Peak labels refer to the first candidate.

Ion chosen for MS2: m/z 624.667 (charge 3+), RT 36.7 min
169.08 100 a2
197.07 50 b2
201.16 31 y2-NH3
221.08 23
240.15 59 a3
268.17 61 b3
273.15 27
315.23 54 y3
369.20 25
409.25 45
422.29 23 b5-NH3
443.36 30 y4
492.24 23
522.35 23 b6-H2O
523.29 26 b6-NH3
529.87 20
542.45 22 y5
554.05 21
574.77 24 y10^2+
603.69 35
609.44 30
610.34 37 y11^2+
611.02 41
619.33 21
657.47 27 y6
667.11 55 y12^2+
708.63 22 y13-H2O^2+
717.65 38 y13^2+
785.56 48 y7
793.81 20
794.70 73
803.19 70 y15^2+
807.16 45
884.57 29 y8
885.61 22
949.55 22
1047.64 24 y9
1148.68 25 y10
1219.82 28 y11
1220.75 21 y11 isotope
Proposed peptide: D[Dehydrated]VAGNTLATYVQDVKPAK (probable)
Modified residues: dehydration on D1
Elemental formula: C83H134N22O27
Calculated monoisotopic mass: 1870.9789 Da
Explained intensity: 65%
Bond coverage: 13 of 17
Protein: SLH domain-containing protein (Ccel_3398, B8I1Q1)
Residues: 749-766
Observed mass: 1870.979 Da

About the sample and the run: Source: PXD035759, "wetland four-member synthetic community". Peptides were produced with trypsin as the protease. Instrument: LTQ Orbitrap Elite (fragmentation by HCD). Fragment masses are of low resolution, good to about 0.5 m/z.